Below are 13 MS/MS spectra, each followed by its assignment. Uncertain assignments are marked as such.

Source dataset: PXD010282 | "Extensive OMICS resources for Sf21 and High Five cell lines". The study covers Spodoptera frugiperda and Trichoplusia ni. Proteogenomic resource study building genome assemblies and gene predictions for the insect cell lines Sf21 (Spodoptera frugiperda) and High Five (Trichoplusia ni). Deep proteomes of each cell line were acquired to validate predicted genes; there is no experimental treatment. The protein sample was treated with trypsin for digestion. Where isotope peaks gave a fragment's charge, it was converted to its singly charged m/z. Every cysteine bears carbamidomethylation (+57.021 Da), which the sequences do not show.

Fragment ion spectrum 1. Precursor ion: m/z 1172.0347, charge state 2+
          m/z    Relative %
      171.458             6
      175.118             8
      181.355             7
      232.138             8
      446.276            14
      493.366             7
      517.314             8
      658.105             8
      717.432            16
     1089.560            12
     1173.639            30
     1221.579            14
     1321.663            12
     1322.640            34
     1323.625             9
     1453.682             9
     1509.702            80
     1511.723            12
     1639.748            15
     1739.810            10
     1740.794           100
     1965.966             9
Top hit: MSQSGITEGMTMQEDSLATIGR
Match confidence: 90%
Matched intensity: 39%; Cleavages seen: 9 of 21; Protein: Condensin complex subunit 3 (LOC113502750, A0A7E5WHQ5); Order not fixed by the main ion series: M1-I6, T7-E8, G9-M10, T11-M12, Q13-D15, S16-L17, T19-I20
Peak assignments: 175.118 y1+, 232.138 y2+, 446.276 y4+, 517.314 y5+, 717.432 y7+, 1089.560 y10+, 1321.663 y12+, 1509.702 y14+, 1739.810 y16+

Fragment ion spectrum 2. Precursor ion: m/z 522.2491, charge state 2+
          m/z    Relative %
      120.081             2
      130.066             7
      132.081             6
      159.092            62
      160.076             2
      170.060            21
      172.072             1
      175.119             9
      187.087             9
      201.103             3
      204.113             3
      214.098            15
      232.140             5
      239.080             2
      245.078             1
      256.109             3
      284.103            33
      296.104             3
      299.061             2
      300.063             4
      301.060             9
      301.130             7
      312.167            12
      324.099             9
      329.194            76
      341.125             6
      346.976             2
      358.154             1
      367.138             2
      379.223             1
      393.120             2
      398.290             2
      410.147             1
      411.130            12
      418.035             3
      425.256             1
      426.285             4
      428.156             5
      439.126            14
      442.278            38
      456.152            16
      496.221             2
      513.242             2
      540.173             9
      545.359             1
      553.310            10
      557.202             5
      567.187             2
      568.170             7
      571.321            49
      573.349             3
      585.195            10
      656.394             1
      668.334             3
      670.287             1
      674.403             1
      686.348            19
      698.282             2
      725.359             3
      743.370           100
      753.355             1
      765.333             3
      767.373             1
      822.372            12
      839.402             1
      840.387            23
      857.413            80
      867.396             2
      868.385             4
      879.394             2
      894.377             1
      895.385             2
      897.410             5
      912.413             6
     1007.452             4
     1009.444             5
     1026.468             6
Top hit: WNGDELPGR
Match confidence: 99%
Matched intensity: 71%; Cleavages seen: 8 of 8; Order not fixed by the main ion series: none
Peak assignments: 159.092 immonium W, 172.072 int NG, 175.119 y1+, 232.140 y2+, 245.078 int DE, 284.103 b2-NH3+, 301.130 b2+, 312.167 y3-NH3+, 329.194 y3+, 341.125 b3-NH3+, 358.154 b3+, 442.278 y4+, 456.152 b4-NH3+, 513.242 precursor-H2O++, 553.310 y5-H2O+, 571.321 y5+, 585.195 b5-NH3+, 668.334 y6-H2O+, 686.348 y6+, 698.282 b6-NH3+, 725.359 y7-H2O+, 743.370 y7+, 839.402 y8-H2O+, 840.387 y8-NH3+, 857.413 y8+

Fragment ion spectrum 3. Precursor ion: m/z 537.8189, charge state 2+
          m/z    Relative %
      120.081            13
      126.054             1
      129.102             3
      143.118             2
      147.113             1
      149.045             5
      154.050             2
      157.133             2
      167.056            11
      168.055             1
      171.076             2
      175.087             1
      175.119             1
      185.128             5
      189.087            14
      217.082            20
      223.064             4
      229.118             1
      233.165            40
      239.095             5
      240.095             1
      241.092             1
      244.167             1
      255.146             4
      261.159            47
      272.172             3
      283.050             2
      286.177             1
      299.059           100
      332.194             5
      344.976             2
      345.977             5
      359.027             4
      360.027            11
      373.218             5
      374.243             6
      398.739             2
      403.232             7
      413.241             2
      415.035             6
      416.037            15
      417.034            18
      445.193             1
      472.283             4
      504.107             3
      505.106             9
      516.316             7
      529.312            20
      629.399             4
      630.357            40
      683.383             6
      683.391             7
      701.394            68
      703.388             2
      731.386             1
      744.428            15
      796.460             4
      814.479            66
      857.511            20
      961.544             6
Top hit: LFIATGVTPR
Match confidence: 99%
Matched intensity: 52%; Cleavages seen: 9 of 9; Protein: Apoptosis-inducing factor 3-like isoform X1 (LOC113503050, A0A7E5WIY0); Order not fixed by the main ion series: none
Peak assignments: 120.081 immonium F, 157.133 int IA-CO, 175.119 y1+, 185.128 int IA, 233.165 a2+, 255.146 y2-NH3+, 261.159 b2+, 272.172 y2+, 286.177 int IAT, 332.194 int FIA, 373.218 y3+, 374.243 b3+, 398.739 y8-H2O++, 472.283 y4+, 529.312 y5+, 630.357 y6+, 683.383 y7-H2O+, 701.394 y7+, 796.460 y8-H2O+, 814.479 y8+, 961.544 y9+

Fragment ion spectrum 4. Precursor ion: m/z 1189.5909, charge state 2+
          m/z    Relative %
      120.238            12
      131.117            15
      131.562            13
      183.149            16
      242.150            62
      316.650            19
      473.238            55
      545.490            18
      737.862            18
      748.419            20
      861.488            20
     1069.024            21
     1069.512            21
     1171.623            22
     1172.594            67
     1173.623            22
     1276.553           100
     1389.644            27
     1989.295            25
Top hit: LQPIFDFKLPDNDETETIDK
Match confidence: 60%
Peak assignments: 242.150 b2+, 473.238 int PIFD, 1069.024 y18++, 1276.553 y11+, 1389.644 y12+

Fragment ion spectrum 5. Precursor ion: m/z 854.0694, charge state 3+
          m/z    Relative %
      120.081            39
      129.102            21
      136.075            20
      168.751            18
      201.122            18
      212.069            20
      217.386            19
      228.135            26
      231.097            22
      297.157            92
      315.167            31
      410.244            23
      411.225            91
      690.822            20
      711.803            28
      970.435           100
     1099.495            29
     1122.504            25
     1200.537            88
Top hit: INSIIATEQENFTEDEDTVTYK
Match confidence: 90%
Matched intensity: 78%; Cleavages seen: 5 of 21; Protein: TBC1 domain family member 9 (LOC113504654, A0A7E5WQ48); Order not fixed by the main ion series: I1-N2, I4-F12, T13-E14, D15-V19, T20-K22
Peak assignments: 120.081 immonium F, 129.102 y1-H2O+, 136.075 immonium Y, 201.122 int SI, 228.135 b2+, 231.097 int TE, 297.157 b3-H2O+, 315.167 b3+, 410.244 b4-H2O+, 411.225 y3+, 970.435 y8+, 1200.537 y10+

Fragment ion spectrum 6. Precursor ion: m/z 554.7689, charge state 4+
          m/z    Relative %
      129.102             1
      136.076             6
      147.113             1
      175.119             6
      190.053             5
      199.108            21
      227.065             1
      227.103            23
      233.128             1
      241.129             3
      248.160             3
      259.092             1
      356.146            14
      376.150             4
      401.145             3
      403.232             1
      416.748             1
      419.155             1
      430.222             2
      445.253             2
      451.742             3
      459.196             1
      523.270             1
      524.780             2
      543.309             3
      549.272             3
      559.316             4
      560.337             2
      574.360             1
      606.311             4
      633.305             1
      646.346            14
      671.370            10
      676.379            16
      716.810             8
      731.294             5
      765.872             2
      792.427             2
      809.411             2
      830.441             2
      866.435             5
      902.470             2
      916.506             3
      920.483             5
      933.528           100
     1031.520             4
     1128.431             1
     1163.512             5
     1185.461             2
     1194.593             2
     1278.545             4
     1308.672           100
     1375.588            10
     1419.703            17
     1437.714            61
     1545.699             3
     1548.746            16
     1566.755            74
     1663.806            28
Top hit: RICLQIGPDGRPECSGGDTK
Match confidence: 90%
Matched intensity: 8%; Cleavages seen: 9 of 19; Protein: Hemolin (LOC113507179, A0A7E5WY89); Order not fixed by the main ion series: R1-C3, G10-D18
Peak assignments: 129.102 y1-H2O+, 147.113 y1+, 248.160 y2+, 430.222 b3+, 459.196 y13+++, 543.309 b4+, 671.370 b5+, 716.810 y14++, 1163.512 y11+, 1278.545 y12+, 1375.588 y13+, 1545.699 y15+

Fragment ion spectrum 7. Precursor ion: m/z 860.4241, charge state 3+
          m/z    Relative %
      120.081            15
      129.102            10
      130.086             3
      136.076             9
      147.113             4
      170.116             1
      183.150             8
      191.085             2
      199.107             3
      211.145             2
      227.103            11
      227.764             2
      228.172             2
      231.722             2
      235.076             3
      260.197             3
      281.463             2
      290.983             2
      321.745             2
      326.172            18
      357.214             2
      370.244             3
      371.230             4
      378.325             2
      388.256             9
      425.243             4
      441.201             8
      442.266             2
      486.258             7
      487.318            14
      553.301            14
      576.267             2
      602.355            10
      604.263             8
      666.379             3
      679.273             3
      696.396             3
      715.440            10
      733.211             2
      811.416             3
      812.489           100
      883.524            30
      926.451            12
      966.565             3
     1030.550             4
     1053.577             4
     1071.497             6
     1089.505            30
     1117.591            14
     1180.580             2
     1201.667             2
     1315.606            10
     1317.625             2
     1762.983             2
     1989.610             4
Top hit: VKEEPLDDYPEFSM[+15.9949]APLDVQIK
Match confidence: 99%
Matched intensity: 90%; Cleavages seen: 18 of 21; Protein: U1 small nuclear ribonucleoprotein 70 kDa (LOC113508865, A0A7E5X5P6); Order not fixed by the main ion series: V1-K2, P5-L6, P10-E11
Peak assignments: 120.081 immonium F, 129.102 y1-H2O+, 130.086 y1-NH3+, 136.076 immonium Y, 147.113 y1+, 199.107 int EP-CO, 211.145 b2-NH3+, 227.103 int EP, 228.172 b2+, 235.076 int SM[+15.9949], 260.197 y2+, 326.172 int PLD, 357.214 b3+, 370.244 y3-H2O+, 371.230 y3-NH3+, 388.256 y3+, 425.243 int PLDV, 441.201 int PLDD, 442.266 y8++, 486.258 b4+, 487.318 y4+, 553.301 int PLDVQ, 602.355 y5+, 604.263 int PLDDY, 666.379 int PLDVQI, 679.273 int PEFSM[+15.9949]A, 696.396 b6+, 715.440 y6+, 811.416 b7+, 812.489 y7+, 883.524 y8+, 926.451 b8+, 966.565 y9-CH4SO+, 1030.550 y9+, 1071.497 b9-H2O+, 1089.505 b9+, 1117.591 y10+, 1315.606 b11+

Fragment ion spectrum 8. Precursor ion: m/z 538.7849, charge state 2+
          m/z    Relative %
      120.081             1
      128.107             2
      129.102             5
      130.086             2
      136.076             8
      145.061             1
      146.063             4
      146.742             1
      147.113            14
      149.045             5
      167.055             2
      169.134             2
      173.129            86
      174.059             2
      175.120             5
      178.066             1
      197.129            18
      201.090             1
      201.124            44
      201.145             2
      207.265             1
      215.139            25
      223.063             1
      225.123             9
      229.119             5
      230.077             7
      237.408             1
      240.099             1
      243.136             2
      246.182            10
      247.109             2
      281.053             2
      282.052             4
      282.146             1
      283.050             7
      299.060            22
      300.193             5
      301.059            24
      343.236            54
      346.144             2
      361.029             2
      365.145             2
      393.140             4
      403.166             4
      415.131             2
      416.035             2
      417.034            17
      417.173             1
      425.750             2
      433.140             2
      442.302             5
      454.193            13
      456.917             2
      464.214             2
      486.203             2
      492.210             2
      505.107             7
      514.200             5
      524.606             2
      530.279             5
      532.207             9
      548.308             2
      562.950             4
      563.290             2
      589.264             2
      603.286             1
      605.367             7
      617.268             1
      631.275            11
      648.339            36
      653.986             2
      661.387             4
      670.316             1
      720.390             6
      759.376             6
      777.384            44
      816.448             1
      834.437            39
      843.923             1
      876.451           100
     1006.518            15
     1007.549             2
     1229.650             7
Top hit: ELGGDYVPVK
Match confidence: 99%
Matched intensity: 28%; Cleavages seen: 7 of 9; Protein: PAX3- and PAX7-binding protein 1-like (LOC113493050, A0A7E5VEB0); Order not fixed by the main ion series: E1-L2
Peak assignments: 129.102 y1-H2O+, 130.086 y1-NH3+, 136.076 immonium Y, 147.113 y1+, 215.139 a2+, 225.123 b2-H2O+, 230.077 int GGD, 243.136 b2+, 246.182 y2+, 282.146 b3-H2O+, 343.236 y3+, 393.140 int GGDY, 442.302 y4+, 454.193 b5-H2O+, 530.279 precursor-NH3++, 605.367 y5+, 720.390 y6+, 834.437 y8+

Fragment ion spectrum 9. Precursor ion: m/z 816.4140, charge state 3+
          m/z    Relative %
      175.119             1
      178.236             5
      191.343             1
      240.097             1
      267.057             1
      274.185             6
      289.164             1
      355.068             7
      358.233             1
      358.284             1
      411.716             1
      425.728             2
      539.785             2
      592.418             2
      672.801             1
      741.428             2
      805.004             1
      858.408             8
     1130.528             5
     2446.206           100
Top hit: RPRPVEDIDDNDNAVASPTPLR
Match confidence: 60%
Peak assignments: 175.119 y1+, 425.728 b7++, 539.785 b9++, 741.428 y7+

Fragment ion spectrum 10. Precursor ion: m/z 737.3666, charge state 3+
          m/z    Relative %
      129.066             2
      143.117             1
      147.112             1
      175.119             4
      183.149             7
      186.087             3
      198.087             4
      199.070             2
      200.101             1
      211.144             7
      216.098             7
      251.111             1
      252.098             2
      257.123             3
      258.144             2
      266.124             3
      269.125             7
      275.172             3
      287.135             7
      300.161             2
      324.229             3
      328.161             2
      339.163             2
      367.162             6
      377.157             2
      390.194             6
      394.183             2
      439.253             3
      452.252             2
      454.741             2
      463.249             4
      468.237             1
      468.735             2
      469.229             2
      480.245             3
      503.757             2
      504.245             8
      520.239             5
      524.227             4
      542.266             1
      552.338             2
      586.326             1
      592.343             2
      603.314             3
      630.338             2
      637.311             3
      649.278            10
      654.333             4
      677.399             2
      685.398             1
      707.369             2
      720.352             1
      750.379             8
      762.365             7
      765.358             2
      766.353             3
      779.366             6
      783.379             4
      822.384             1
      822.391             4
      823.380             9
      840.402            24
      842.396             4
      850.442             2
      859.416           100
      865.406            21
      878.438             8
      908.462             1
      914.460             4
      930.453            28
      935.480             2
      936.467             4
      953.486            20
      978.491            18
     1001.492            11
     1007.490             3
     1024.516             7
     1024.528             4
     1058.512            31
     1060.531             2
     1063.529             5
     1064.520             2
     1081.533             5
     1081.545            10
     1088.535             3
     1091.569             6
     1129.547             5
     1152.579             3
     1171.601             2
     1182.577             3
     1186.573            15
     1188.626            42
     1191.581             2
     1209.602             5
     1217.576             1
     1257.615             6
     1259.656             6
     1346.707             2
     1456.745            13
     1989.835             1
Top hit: QHQFLEGLAGAGAAPLEESER
Match confidence: 99%
Matched intensity: 61%; Cleavages seen: 16 of 20; Protein: WD repeat domain phosphoinositide-interacting protein 2 isoform X2 (LOC113494873, A0A7E5VLN0); Order not fixed by the main ion series: Q1-H2, F4-L5, E18-E20
Peak assignments: 129.066 int AG, 175.119 y1+, 183.149 int PL-CO, 186.087 int GAG, 200.101 int AGA, 211.144 int PL, 257.123 int AGAG, 266.124 b2+, 287.135 y2-NH3+, 377.157 b3-NH3+, 394.183 b3+, 468.237 b8-H2O++, 468.735 b8-NH3++, 469.229 int PLEE, 503.757 b9-H2O++, 520.239 y4+, 524.227 b4-NH3+, 637.311 b5-NH3+, 649.278 y5+, 654.333 b5+, 762.365 y6+, 766.353 b6-NH3+, 783.379 b6+, 822.391 b7-H2O+, 823.380 b7-NH3+, 840.402 b7+, 842.396 y7-NH3+, 859.416 y7+, 930.453 y8+, 935.480 b8-H2O+, 936.467 b8-NH3+, 953.486 b8+, 1001.492 y9+, 1007.490 b9-NH3+, 1024.516 b9+, 1058.512 y10+, 1063.529 b10-H2O+, 1064.520 b10-NH3+, 1081.545 b10+, 1129.547 y11+, 1152.579 b11+, 1186.573 y12+, 1191.581 b12-H2O+, 1209.602 b12+, 1257.615 y13+

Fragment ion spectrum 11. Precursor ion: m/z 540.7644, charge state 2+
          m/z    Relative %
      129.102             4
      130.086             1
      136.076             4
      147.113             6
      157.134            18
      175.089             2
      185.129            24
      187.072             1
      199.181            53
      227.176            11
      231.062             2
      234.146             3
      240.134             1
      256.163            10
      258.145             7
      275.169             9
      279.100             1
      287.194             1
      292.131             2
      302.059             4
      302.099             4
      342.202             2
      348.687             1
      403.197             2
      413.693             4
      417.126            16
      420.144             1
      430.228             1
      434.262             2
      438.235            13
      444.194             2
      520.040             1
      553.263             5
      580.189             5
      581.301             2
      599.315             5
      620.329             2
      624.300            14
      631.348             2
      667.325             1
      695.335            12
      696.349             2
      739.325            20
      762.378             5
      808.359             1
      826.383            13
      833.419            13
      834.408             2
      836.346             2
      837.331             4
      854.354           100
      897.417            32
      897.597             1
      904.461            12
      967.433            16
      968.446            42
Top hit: LLDDADYQK
Match confidence: 99%
Matched intensity: 56%; Cleavages seen: 8 of 8; Protein: N-terminal kinase-like protein (LOC113498919, A0A7E5W421); Order not fixed by the main ion series: none
Peak assignments: 129.102 y1-H2O+, 130.086 y1-NH3+, 136.076 immonium Y, 147.113 y1+, 187.072 int DA, 199.181 a2+, 227.176 b2+, 231.062 int DD, 258.145 y2-NH3+, 275.169 y2+, 279.100 int DY, 292.131 int YQ, 302.099 int DDA, 342.202 b3+, 417.126 int DDAD, 438.235 y3+, 553.263 y4+, 624.300 y5+, 739.325 y6+, 836.346 y7-H2O+, 837.331 y7-NH3+, 854.354 y7+, 967.433 y8+

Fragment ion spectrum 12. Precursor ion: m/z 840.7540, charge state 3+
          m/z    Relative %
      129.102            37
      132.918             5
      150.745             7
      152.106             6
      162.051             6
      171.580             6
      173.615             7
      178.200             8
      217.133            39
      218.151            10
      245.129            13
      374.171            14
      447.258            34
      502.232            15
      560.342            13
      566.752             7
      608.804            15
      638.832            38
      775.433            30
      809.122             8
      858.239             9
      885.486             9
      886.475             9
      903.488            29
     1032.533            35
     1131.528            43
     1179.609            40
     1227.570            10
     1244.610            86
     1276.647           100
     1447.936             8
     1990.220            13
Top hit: KVDGKTEEDELPFEQSQITQAK
Match confidence: 90%
Matched intensity: 85%; Cleavages seen: 9 of 21; Protein: SWI/SNF-related matrix-associated actin-dependent regulator of chromatin subfamily A containing DEAD/H box 1 homolog (LOC113501741, A0A7E5WDG9); Order not fixed by the main ion series: K1-E10, S16-Q17, T19-Q20, A21-K22
Peak assignments: 129.102 y1-H2O+, 217.133 int PF-CO, 218.151 y2+, 245.129 int PF, 374.171 int PFE, 447.258 y4+, 502.232 int PFEQ, 560.342 y5+, 638.832 y11++, 775.433 y7+, 885.486 y8-H2O+, 886.475 y8-NH3+, 903.488 y8+, 1032.533 y9+, 1131.528 b10+, 1179.609 y10+, 1227.570 b11-NH3+, 1244.610 b11+, 1276.647 y11+

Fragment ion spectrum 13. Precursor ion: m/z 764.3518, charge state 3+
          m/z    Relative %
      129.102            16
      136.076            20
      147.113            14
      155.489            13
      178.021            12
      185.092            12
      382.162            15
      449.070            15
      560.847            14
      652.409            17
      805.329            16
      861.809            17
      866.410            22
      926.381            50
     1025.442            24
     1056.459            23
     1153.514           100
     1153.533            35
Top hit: NPENNHGYVLPGMEQFDTTK
Match confidence: 90%
Matched intensity: 60%; Cleavages seen: 6 of 19; Protein: UPF0676 protein C1494.01-like (LOC113492540, A0A7E5VC08); Order not fixed by the main ion series: N1-G7, G12-T19
Peak assignments: 129.102 y1-H2O+, 136.076 immonium Y, 147.113 y1+, 382.162 b7++, 926.381 b8+, 1025.442 b9+, 1056.459 y9+, 1153.514 y10+